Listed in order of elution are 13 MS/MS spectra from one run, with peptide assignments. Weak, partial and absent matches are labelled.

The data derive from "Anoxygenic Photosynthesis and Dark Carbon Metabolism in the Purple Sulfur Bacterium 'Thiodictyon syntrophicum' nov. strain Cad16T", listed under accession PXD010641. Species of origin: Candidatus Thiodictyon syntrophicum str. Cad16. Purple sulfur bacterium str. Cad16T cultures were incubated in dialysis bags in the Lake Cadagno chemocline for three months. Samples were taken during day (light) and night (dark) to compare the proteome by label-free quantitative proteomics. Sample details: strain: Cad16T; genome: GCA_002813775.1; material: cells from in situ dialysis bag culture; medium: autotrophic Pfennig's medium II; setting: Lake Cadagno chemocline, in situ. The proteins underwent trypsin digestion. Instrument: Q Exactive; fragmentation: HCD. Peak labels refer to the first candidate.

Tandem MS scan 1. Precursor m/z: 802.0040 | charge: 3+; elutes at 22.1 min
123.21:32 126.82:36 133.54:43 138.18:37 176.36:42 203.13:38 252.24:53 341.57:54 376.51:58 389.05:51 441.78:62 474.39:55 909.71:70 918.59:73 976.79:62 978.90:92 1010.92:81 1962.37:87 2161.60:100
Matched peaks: none made
Best hit: none found

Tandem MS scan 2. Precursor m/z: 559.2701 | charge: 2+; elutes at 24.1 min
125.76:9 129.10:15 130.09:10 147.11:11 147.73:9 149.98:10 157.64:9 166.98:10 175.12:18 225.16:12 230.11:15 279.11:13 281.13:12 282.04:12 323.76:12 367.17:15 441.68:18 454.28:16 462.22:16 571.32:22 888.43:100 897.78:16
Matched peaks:
ion	m/z
y1	175.12
y5	571.32
y8	888.43
b2	230.11
Best hit: TQGEMPEAVR 70%; else anything else 30%

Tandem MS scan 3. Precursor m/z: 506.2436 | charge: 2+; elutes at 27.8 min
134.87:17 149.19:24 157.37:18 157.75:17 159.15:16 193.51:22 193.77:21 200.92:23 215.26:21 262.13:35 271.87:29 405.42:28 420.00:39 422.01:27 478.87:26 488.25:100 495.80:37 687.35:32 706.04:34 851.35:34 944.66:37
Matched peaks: none made
Best hit: not identified

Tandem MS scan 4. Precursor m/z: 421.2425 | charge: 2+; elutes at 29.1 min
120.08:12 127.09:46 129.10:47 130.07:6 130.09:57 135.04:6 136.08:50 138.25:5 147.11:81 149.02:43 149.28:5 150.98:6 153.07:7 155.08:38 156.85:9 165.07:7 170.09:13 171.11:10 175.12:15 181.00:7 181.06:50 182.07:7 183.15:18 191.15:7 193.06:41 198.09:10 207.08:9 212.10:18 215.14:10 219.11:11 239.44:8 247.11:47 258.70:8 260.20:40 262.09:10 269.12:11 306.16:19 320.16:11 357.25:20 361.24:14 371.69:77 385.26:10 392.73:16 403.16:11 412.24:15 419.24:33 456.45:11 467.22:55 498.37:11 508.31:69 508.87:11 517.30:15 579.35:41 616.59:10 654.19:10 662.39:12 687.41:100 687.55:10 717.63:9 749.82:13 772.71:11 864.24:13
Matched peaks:
ion	m/z
y1	147.11
y2	260.20
y5	517.30
y7	687.41
y8^2	392.73
b2	155.08
b3	212.10
y1-H2O	129.10
y1-NH3	130.09
a2	127.09
precursor-H2O^2	412.24
Best hit: GPGLEAGLK 85%; else anything else 15%
Formula: C37H64N10O12 | Mass error: -0.1 ppm | Order not shown by the fragments: E5-G7

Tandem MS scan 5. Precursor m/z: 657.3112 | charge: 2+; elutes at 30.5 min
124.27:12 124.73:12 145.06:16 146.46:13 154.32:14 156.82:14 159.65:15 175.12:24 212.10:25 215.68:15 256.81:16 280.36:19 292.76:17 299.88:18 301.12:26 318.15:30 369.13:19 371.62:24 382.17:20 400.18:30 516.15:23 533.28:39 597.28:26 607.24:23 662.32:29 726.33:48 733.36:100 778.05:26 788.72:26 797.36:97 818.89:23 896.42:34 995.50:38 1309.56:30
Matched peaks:
ion	m/z
y1	175.12
y5	597.28
y6	726.33
y7	797.36
y8	896.42
y5-CH4SO	533.28
y6-CH4SO	662.32
y7-CH4SO	733.36
b3-H2O	212.10
b5-H2O	400.18
Best hit: ATGSTVAEAGFM(+15.99)R 90%
Formula: C54H88N16O20S | Mass error: -0.2 ppm | Order not shown by the fragments: A1-T5, A9-M12

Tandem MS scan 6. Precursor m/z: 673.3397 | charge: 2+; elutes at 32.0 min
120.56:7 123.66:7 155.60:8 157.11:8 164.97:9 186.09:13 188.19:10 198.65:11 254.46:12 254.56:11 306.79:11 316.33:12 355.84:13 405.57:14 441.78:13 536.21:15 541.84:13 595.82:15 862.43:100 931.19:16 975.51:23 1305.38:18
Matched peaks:
ion	m/z
y8	862.43
y9	975.51
b2	186.09
Best hit: ANGQLGTDTELAR 90%
Formula: C54H92N18O22 | Mass error: +1.1 ppm | Order not shown by the fragments: A1-N2, G3-Q4, G6-R13

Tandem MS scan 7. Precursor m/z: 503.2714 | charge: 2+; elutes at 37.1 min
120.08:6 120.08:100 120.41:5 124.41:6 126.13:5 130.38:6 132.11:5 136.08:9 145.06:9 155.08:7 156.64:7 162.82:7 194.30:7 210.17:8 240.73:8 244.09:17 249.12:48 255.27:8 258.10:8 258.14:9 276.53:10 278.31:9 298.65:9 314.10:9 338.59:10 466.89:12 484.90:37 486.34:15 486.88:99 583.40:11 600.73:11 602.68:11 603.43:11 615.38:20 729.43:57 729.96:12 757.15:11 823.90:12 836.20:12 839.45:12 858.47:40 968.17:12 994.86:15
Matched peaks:
ion	m/z
y4	486.34
y5	615.38
y6	729.43
y7	858.47
a2	249.12
imm(F)	120.08
Best hit: FENEVIVR 85%; else anything else 15%
Formula: C45H72N12O14 | Mass error: -0.8 ppm | Order not shown by the fragments: V5-R8

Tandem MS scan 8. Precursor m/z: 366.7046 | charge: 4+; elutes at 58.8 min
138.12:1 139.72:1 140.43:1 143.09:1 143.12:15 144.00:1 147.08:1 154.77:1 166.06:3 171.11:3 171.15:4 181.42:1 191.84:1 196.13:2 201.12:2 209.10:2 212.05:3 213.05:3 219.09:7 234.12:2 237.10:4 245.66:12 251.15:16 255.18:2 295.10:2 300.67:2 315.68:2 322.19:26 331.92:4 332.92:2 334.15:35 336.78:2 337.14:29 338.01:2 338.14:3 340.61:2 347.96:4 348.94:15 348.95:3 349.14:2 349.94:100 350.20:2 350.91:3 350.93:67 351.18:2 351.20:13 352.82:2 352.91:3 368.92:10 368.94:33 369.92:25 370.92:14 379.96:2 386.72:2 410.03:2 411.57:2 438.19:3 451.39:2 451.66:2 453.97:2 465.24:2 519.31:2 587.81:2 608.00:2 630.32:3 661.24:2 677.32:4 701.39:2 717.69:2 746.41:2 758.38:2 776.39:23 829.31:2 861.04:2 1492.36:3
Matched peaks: none made
Best hit: no peptide assigned

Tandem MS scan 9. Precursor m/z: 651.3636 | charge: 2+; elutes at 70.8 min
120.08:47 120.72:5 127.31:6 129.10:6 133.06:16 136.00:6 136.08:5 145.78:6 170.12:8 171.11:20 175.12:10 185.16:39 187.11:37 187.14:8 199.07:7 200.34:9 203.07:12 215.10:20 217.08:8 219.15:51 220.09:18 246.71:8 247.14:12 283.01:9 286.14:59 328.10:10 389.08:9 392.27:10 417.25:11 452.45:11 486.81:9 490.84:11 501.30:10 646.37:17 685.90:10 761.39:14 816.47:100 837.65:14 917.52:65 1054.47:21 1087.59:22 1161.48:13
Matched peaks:
ion	m/z
y1	175.12
y7	816.47
y8	917.52
b2	215.10
b3	286.14
a2	187.11
VA internal	171.11
imm(F)	120.08
Best hit: DVAVTPGQVIFR 75%; else anything else 25%

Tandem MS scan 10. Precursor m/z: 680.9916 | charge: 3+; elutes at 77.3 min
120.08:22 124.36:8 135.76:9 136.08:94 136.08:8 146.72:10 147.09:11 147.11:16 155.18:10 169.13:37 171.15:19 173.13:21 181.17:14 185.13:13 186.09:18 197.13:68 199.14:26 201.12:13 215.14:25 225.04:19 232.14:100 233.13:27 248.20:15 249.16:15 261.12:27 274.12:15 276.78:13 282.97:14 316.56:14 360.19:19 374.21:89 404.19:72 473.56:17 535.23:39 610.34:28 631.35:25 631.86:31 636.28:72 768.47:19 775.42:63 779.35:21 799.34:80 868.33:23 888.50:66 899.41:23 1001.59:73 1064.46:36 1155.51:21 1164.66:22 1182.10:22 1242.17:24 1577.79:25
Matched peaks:
ion	m/z
y2	232.14
y4	404.19
y5	535.23
y6	636.28
y7	799.34
b2	201.12
a2	173.13
imm(Y)	136.08
Best hit: SLGNIGLEETEVYTMGDGR 90%
Formula: C85H137N23O33S | Mass error: +2.9 ppm | Order not shown by the fragments: S1-L2, G3-V12, G16-D17, G18-R19

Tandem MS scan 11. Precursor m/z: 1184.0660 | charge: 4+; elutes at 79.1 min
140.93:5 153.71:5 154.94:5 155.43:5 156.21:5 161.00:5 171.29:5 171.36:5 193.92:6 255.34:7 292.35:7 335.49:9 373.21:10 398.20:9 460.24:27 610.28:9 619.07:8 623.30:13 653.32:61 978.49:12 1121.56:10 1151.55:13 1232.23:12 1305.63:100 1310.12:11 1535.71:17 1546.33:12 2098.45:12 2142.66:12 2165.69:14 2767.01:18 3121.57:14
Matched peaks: none made
Best hit: no confident match

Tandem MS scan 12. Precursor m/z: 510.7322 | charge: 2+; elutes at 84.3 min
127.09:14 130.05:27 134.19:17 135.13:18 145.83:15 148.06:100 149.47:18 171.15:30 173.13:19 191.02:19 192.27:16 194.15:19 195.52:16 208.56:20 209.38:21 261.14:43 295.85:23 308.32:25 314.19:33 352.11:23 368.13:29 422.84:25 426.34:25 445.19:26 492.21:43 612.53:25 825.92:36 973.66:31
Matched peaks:
ion	m/z
y1	148.06
y2	261.14
y1-H2O	130.05
Best hit: EDDIMGVIE 50%; else anything else 50%

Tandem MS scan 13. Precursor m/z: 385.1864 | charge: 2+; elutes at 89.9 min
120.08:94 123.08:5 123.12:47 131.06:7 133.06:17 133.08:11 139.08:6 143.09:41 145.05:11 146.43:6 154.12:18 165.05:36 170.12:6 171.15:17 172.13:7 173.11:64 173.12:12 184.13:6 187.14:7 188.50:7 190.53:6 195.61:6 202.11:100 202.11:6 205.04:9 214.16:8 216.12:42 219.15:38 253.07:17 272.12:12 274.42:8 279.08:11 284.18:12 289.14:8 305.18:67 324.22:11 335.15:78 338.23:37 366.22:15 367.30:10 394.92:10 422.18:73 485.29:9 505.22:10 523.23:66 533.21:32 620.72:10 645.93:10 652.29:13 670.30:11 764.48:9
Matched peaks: none made
Best hit: no reliable match